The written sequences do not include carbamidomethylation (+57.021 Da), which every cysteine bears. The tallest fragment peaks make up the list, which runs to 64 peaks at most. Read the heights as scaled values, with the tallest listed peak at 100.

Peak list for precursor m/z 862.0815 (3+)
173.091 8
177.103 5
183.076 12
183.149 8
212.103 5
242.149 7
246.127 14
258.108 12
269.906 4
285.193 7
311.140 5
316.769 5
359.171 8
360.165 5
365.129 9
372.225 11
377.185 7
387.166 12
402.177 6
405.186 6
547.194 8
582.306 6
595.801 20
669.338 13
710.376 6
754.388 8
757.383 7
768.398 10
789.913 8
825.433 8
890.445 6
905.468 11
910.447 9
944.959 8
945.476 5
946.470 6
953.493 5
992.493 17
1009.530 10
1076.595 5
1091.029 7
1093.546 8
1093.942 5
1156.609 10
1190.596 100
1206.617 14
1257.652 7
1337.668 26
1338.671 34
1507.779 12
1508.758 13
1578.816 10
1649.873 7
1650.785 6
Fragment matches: 173.091 = a2, 183.076 = b2-H2O, 242.149 = internal IQ, 258.108 = b3, 365.129 = internal GFC, 387.166 = b4-H2O, 547.194 = b5-H2O, 582.306 = y4, 595.801 = y10(2+), 669.338 = y11(2+), 754.388 = y13(2+), 768.398 = y6, 789.913 = y14(2+), 825.433 = y15(2+), 905.468 = y7, 944.959 = y17-H2O(2+), 945.476 = y17-NH3(2+), 992.493 = y8, 1093.546 = y9, 1190.596 = y10, 1337.668 = y11, 1338.671 = y11 M+1, 1507.779 = y13, 1578.816 = y14, 1649.873 = y15
Sequence: EAGFCIQEAAGLFPTSHSVLYMR 99%
Modifications: only the fixed ones; Elemental formula: C115H174N30O34S2; Precursor mass error: -0.9 ppm; Intensity explained: 64%; Bond coverage: 11 of 22; Species: Homo sapiens; Observed mass: 2583.223 Da; Order not shown by the fragments: E1-G3, F4-E8, G11-L12, S18-V19, L20-R23

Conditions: Sample species: Homo sapiens. Cleaved with trypsin. The data come from Orbitrap Fusion Lumos.